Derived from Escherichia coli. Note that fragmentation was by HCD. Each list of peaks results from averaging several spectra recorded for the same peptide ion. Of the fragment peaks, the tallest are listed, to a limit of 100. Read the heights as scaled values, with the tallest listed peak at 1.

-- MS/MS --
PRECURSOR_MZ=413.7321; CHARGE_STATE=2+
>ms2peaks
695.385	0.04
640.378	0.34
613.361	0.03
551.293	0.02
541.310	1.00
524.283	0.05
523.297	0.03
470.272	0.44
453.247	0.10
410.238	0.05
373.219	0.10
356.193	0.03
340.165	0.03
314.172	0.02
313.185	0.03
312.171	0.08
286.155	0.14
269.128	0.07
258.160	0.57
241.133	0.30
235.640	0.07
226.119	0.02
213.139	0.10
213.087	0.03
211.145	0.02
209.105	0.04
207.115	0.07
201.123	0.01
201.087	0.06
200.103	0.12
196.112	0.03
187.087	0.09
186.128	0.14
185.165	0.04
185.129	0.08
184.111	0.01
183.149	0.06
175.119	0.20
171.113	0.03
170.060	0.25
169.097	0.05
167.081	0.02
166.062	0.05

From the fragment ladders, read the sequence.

The precursor is at m/z 413.7321, its charge is 2+, and its neutral mass is 825.450 Da.

With water plus a proton (19.018) as the starting point, the y ladder from the C-terminus reads:
y1 175.119: +156.101 = R
y3 373.219: +198.100 = possibly P + T
y4 470.272: +97.053 = P
y5 541.310: +71.038 = A
y6 640.378: +99.068 = V
Gap from the last y ion to MH+: 186.08 = W

b ladder, starting at 1.007 for a proton, read from the N-terminus:
b2 286.155: +285.148 = possibly E + R, or V + W
b? 551.293: +265.138 = possibly H + K
From the final b ion to the whole peptide (MH+ minus water): 257.15 = possibly E + K, or R + T

b 551.293 plus y 373.219 differs from the neutral mass plus two protons by 97.05 = P
b 551.293 plus y 175.119 differs from the neutral mass plus two protons by 101.05 = T

The peptide comes out as WVAPPTR, calculated mass 825.450 Da.

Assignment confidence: 99%
Peak annotations: 175.119 -> y(1), 373.219 -> y(3), 470.272 -> y(4), 235.640 -> y(4)²⁺, 541.310 -> y(5), 640.378 -> y(6), 286.155 -> b(2), 551.293 -> b(5), 356.193 -> y(3)-NH3, 453.247 -> y(4)-NH3, 523.297 -> y(5)-H2O, 524.283 -> y(5)-NH3, 258.160 -> a(2), 169.097 -> AP internal, 171.113 -> VA internal